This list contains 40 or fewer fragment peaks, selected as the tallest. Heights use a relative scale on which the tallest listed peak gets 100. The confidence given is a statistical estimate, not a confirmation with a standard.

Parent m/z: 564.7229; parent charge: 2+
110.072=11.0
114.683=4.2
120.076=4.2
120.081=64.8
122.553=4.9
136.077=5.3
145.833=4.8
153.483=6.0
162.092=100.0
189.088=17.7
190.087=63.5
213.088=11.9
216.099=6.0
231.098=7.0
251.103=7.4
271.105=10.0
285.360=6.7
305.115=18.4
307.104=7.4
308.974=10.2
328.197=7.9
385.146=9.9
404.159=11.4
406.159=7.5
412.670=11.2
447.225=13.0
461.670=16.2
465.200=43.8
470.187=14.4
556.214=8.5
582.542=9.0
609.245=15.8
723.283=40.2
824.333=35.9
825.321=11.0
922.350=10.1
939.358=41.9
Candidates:
  [Acetyl]-FDTNSHNHD - very strong, 99%
Mods: acetylation on the N-terminus
Molecular formula: C46H61N15O19
Calculated monoisotopic mass: 1127.4268 Da
Mass error: +3.9 ppm
Intensity explained: 72%
Bond coverage: 6 of 8
Order taken from the database: S5-H6, H8-D9
Fragment annotation:
mz,ion
110.072,imm H
120.081,imm F
162.092,a1
190.087,b1
216.099,int(TN)
271.105,y2
305.115,b2
385.146,y3
404.159,y7-NH3 2+
406.159,b3
412.670,y7 2+
461.670,y8-NH3 2+
470.187,y8 2+
556.214,p-NH3 2+
609.245,y5
723.283,y6
824.333,y7
939.358,y8

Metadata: Sample from Homo sapiens. The experiment used HCD for fragmentation.